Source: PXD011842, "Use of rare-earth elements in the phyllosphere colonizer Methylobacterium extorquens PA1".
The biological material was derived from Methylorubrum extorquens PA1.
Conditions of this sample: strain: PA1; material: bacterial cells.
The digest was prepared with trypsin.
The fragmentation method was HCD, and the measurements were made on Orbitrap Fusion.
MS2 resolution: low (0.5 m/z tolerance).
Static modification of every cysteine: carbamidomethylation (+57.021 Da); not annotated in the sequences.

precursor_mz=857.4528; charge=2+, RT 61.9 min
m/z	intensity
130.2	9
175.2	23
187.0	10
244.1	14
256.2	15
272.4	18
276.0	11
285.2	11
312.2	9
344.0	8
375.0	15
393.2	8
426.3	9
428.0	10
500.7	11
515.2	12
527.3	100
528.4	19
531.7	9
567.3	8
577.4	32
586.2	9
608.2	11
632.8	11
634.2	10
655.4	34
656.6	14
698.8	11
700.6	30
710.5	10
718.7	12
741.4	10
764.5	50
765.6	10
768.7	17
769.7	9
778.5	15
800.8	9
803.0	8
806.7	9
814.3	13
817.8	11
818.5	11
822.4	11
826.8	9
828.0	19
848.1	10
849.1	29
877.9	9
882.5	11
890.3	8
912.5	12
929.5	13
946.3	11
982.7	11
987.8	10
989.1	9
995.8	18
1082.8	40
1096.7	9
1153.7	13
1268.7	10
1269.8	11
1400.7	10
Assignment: ADGAMDASNLLKPALAR (0.99)
Mods: none
Formula: C72H124N22O24S
Monoisotopic mass: 1712.8880 Da
Matched intensity: 47%
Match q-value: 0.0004
Protein match: Chaperone protein ClpB (clpB, B7L2I0)
Measured neutral mass: 1712.891 Da
Order not fixed by the main ion series: A1-D2, N9-L10, P13-A16
Marked peaks:
- 175.2: y1
- 187.0: b2
- 244.1: b3
- 527.3: y5
- 528.4: y5 iso1
- 577.4: y11(2+)
- 655.4: y6
- 656.6: y6 iso1
- 700.6: y13(2+)
- 764.5: y15(2+)
- 768.7: y7
- 769.7: y7 iso1
- 929.5: b10-NH3
- 946.3: b10
- 995.8: y9
- 1082.8: y10
- 1153.7: y11
- 1268.7: y12